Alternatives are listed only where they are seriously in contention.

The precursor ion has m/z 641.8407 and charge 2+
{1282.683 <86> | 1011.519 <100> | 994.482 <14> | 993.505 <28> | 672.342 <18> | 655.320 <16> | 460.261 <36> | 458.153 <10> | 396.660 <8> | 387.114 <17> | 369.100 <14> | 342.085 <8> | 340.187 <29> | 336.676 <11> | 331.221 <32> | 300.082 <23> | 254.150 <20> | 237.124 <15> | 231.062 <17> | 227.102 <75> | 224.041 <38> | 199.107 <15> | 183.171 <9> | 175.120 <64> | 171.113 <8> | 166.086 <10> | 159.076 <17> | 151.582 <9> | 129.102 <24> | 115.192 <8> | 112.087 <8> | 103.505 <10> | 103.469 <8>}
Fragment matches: y1 (175.120); y2 (331.221); y3 (460.261); y5 (672.342); y5++ (336.676); y8 (1011.519); b2 (159.076); y5-NH3 (655.320); y8-H2O (993.505); y8-NH3 (994.482); b3-H2O (254.150); internal PE-CO (199.107); internal PE (227.102); internal IPE (340.187); immonium R-NH3 (112.087)
Shortlist:
1) ASIPELPDERR (prob. 99%)
PTMs: none | Molecular formula: C54H91N17O19 | Calculated mass: 1281.6677 Da | Mass error: -0.7 ppm | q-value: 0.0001 | Taxon: Bacillus subtilis | Neutral mass: 1281.667 Da

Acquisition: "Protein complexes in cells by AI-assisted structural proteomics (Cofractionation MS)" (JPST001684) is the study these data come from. Organism(s): Bacillus subtilis subsp. subtilis str. 168. Sample conditions: strain: 168. The proteins had been digested by trypsin. Run on Q Exactive.